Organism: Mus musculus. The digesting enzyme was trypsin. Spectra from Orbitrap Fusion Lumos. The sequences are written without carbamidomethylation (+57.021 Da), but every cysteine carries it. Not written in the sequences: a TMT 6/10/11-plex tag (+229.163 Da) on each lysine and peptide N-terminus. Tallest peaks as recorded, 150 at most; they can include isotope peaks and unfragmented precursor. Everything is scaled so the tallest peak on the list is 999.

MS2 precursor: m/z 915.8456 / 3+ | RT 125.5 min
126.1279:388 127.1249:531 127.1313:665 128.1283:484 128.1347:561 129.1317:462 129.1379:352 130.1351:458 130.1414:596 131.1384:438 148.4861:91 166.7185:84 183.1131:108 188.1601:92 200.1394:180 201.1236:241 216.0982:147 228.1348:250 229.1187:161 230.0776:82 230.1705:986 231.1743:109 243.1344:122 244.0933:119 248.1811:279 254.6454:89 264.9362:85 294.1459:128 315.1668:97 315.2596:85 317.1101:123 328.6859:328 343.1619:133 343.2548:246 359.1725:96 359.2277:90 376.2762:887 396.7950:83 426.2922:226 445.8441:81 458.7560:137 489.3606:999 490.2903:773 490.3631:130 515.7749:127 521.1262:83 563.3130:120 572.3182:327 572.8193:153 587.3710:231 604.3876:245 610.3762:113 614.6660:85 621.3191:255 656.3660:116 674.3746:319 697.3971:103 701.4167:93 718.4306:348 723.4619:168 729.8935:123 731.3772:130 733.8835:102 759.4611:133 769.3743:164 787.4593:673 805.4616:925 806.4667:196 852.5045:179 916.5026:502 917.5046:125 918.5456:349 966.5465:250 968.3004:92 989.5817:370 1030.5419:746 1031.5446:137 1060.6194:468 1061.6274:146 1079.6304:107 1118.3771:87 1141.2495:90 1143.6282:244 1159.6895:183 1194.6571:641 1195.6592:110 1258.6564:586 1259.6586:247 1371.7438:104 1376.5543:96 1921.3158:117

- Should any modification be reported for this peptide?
  Yes, list oxidation on M2.

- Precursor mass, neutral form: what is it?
  The neutral mass is 2744.515 Da, from (m/z − 1.00728) × 3.

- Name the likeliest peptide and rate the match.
  1. LM[Oxidation]PSLENLDLSQVAAISNDLK, confident

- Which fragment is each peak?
  y(1)+ (376.2762); y(2)+ (489.3606); y(3)+ (604.3876); y(4)+ (718.4306); y(5)+ (805.4616); y(6)+ (918.5456); y(7)+ (989.5817); y(8)+ (1060.6194); y(9)+ (1159.6895); b(1)+ (343.2548); b(2)+ (490.2903); b(4)+ (674.3746); b(5)+ (787.4593); b(7)+ (1030.5419); b(8)+ (1143.6282); b(9)+ (1258.6564); b(10)+ (1371.7438); b(2)-CH4SO+ (426.2922); b(4)-CH4SO+ (610.3762); b(4)-H2O+ (656.3660); b(5)-CH4SO+ (723.4619); b(6)-CH4SO+ (852.5045); b(7)-CH4SO+ (966.5465); b(8)-CH4SO+ (1079.6304); b(9)-CH4SO+ (1194.6571); a(1)+ (315.2596); a(5)+ (759.4611); int(SL-H2O) (183.1131); int(NL-CO) (200.1394); int(SL) (201.1236); int(SQ) (216.0982); int(NL) (228.1348); int(LD) (229.1187); int(ND) (230.0776); int(LE) (243.1344); int(EN) (244.0933); int(SQV) (315.1668); int(SND) (317.1101); int(NLD) (343.1619); whole tag (230.1705); reporter ion (126.1279); reporter ion (127.1249); reporter ion (127.1313); reporter ion (128.1283); reporter ion (128.1347); reporter ion (129.1317); reporter ion (129.1379); reporter ion (130.1351); reporter ion (130.1414); reporter ion (131.1384); whole tag isotope (231.1743); y(2)+ isotope (490.3631); y(5)+ isotope (806.4667); b(7)+ isotope (1031.5446); y(8)+ isotope (1061.6274); b(9)-CH4SO+ isotope (1195.6592); b(9)+ isotope (1259.6586)

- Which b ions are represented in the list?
  b1, b2, b4, b5, b7, b8, b9 and b10.

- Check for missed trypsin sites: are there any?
  Missed cleavages: none.

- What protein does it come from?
  Neurofilament light polypeptide (Nefl, P08551), residues 64 to 84.